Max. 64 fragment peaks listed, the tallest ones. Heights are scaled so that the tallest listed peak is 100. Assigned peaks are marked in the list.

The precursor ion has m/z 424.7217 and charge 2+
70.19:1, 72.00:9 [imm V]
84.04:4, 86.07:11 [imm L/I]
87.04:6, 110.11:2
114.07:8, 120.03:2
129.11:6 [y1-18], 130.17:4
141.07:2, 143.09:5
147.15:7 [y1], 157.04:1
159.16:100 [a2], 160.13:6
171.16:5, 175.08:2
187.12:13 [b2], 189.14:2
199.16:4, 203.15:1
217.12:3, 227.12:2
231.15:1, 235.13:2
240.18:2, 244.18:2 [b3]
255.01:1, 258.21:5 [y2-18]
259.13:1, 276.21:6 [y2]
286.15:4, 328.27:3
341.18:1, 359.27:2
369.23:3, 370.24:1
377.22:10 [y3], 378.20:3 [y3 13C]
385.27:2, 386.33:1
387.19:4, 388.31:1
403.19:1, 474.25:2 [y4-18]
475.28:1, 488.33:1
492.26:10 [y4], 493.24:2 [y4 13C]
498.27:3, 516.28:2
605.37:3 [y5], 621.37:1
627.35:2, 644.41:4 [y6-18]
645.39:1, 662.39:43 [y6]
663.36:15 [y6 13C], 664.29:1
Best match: SVGIDTEK - 0.99
Modifications: none
Chemical formula: C35H61N9O15
Calculated monoisotopic mass: 847.4287 Da
Error: +0.2 ppm
Explained intensity: 71%
Bond coverage: 6 of 7
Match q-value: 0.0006
Protein match: Kinesin motor domain-containing protein (TGME49_267370, S8EYX5)
Protein positions: 32-39
Protein's organism: Toxoplasma gondii

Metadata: The sample originates from Toxoplasma gondii. Proteins were cut into peptides with trypsin. Which instrument? Orbitrap Eclipse. The fragment scans are low resolution (about ±0.5 m/z).